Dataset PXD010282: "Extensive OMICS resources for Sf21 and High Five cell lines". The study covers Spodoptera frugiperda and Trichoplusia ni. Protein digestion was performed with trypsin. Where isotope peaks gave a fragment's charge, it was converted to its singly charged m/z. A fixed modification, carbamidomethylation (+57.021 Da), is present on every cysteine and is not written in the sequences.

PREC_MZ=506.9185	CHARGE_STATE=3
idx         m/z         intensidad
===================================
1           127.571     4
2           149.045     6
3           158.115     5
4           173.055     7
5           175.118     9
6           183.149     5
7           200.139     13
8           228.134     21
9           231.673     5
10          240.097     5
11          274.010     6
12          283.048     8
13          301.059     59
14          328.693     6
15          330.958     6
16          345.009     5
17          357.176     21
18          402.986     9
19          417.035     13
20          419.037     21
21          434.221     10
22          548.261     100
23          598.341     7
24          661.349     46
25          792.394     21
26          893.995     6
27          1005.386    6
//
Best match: NLELEQMLNQMR
Estimated probability: 0.99
Modifications: none; Elemental formula: C62H107N19O21S2; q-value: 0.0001; Species: Trichoplusia ni; Observed mass: 1517.734 Da; Order not shown by the fragments: N1-L2, L4-Q6, Q10-M11
Assignments: {"548.261": "y4", "661.349": "y5", "228.134": "b2", "792.394": "y6", "357.176": "b3", "200.139": "a2", "434.221": "y3", "175.118": "y1"}